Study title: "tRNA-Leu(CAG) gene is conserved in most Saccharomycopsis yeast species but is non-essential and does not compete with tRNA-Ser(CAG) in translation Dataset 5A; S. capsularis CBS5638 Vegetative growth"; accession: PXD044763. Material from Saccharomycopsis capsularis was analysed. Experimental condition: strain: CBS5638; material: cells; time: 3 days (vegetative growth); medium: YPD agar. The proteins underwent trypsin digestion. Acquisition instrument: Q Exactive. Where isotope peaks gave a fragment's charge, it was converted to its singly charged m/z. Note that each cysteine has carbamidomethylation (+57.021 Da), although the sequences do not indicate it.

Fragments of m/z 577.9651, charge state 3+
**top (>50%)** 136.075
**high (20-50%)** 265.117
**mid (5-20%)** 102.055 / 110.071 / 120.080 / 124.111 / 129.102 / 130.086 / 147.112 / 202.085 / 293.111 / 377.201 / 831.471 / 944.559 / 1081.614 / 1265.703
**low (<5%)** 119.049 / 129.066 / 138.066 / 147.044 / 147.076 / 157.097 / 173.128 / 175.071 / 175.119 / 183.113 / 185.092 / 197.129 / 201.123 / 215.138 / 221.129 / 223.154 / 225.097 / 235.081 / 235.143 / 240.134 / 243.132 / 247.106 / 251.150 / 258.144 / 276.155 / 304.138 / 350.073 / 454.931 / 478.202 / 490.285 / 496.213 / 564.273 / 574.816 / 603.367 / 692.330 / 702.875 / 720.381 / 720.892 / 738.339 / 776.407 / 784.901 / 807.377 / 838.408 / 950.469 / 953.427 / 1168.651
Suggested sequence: YESSPSHIE(+14.02)VVLTEK - 55%
Neutral mass: 1730.873 Da
Fragment assignments:
147.112 y1
276.155 y2
377.201 y3
490.285 y4
831.471 y7
944.559 y8
1081.614 y9
1168.651 y10
1265.703 y11
720.381 y13(2+)
784.901 y14(2+)
293.111 b2
129.102 y1-18
130.086 y1-17
258.144 y2-18
265.117 a2
147.076 int(SS-28)
157.097 int(SP-28)
175.071 int(SS)
185.092 int(SP)
197.129 int(LT-18)
215.138 int(LT)
223.154 int(HI-28)
225.097 int(SH)
243.132 int(E(+14.02)V)
251.150 int(HI)
102.055 immonium E
110.071 immonium H
136.075 immonium Y